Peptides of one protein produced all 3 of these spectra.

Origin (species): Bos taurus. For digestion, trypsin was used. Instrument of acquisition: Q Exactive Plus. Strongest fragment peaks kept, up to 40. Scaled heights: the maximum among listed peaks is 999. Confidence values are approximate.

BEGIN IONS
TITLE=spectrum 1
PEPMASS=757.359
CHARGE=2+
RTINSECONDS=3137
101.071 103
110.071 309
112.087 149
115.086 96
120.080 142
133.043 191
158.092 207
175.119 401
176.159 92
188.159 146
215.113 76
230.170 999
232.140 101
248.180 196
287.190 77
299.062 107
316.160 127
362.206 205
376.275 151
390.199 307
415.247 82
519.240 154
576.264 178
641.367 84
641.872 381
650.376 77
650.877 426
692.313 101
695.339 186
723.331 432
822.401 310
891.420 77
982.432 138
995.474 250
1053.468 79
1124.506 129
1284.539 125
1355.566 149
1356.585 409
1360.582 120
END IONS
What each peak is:
* 175.12 = y1
* 232.14 = y2
* 692.31 = y6
* 995.47 = y9
* 1124.51 = y10
* 390.20 = b1
* 519.24 = b2
* 576.26 = b3
* 723.33 = b4
* 822.40 = b5
* 982.43 = b6
* 1053.47 = b7
* 158.09 = y1-17
* 215.11 = y2-17
* 316.16 = y3-17
* 362.21 = a1
* 695.34 = a4
* 101.07 = immonium Q
* 112.09 = immonium R-17
* 120.08 = immonium F
* 133.04 = immonium C(cam)
* 230.17 = cleaved tag
Peptide candidates:
  (+229.16)-C(+57.02)EGFVC(+57.02)AQTGR (prob. 99%)

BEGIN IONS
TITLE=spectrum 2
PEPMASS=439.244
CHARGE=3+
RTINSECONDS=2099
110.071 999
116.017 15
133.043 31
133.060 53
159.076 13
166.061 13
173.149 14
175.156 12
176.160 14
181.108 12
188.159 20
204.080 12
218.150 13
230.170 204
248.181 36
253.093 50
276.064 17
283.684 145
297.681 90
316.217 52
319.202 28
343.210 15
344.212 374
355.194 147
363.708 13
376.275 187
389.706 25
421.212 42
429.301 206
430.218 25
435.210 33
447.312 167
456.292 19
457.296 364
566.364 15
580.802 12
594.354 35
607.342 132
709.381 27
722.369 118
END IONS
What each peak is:
* 376.28 = y1
* 447.31 = y2
* 607.34 = y3
* 722.37 = y4
* 430.22 = y5^2+
* 344.21 = b1
* 457.30 = b2
* 594.35 = b3
* 297.68 = b3^2+
* 709.38 = b4
* 355.19 = b4^2+
* 435.21 = b5^2+
* 421.21 = y5-18^2+
* 316.22 = a1
* 429.30 = a2
* 566.36 = a3
* 253.09 = HD internal
* 276.06 = DC(+57.02) internal
* 110.07 = immonium H
* 133.04 = immonium C(cam)
* 230.17 = cleaved tag
Peptide candidates:
  (+229.16)-NIHDC(+57.02)AK(+229.16) (prob. 99%)

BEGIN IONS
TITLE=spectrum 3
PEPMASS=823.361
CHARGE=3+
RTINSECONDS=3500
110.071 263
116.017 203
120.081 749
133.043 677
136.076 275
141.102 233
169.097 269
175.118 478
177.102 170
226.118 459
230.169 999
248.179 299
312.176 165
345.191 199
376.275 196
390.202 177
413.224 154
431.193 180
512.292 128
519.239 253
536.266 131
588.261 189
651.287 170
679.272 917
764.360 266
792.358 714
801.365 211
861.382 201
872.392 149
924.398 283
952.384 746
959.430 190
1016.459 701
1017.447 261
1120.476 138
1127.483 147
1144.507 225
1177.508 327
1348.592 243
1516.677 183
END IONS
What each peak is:
* 175.12 = y1
* 312.18 = y2
* 413.22 = y3
* 512.29 = y4
* 801.37 = y6
* 872.39 = y7
* 959.43 = y8
* 1016.46 = y9
* 1144.51 = y10
* 1348.59 = y12
* 1516.68 = y14
* 390.20 = b1
* 519.24 = b2
* 679.27 = b3
* 792.36 = b4
* 952.38 = b5
* 1120.48 = b7
* 1177.51 = b8
* 1127.48 = y10-17
* 651.29 = a3
* 764.36 = a4
* 141.10 = PA-28 internal
* 169.10 = PA internal
* 226.12 = PAG internal
* 110.07 = immonium H
* 120.08 = immonium F
* 133.04 = immonium C(cam)
* 230.17 = cleaved tag
Peptide candidates:
  (+229.16)-C(+57.02)EC(+57.02)IC(+57.02)PAGFQGSAC(+57.02)EVTHR (prob. 99%)

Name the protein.
Complement component C8 beta chain (C8B, F1N102).

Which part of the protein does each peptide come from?
CEGFVCAQTGR (122-132), NIHDCAK (374-380), CECICPAGFQGSACEVTHR (521-539).

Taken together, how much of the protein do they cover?
6% (37 of 596 residues).